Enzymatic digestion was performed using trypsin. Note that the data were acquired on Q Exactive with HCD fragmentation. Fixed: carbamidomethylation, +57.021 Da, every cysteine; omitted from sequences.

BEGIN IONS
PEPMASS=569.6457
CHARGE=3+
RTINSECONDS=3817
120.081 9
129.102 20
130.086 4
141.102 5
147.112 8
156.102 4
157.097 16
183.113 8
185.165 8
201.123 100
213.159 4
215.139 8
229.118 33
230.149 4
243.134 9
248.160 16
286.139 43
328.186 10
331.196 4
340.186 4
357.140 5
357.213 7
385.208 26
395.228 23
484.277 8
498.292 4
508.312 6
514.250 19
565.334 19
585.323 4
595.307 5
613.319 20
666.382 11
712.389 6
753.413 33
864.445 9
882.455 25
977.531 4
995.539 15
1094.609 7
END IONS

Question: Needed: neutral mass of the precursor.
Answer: Multiplying (m/z − 1.00728) by 3 gives a neutral mass of 1705.915 Da.

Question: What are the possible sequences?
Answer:
1. DLGVEVVIESTGLFTK (confidence 0.99)

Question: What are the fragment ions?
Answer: 120.081 Imm-F, 129.102 y1-18, 130.086 y1-17, 147.112 y1, 157.097 int(GV), 185.165 int(VI-28), 201.123 a2, 213.159 int(VI), 215.139 int(IE-28), 229.118 b2, 230.149 y2-18, 243.134 int(IE), 248.160 y2, 286.139 b3, 328.186 int(VEV), 357.213 a4, 385.208 b4, 395.228 y3, 508.312 y4, 514.250 b5, 565.334 y5, 585.323 a6, 595.307 b6-18, 613.319 b6, 666.382 y6, 712.389 b7, 753.413 y7, 864.445 y8-18, 882.455 y8, 977.531 y9-18, 995.539 y9, 1094.609 y10

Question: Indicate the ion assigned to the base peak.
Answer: At m/z 201.123: a2, corresponding to the first 2 residues (DL), charge 1+, minus CO.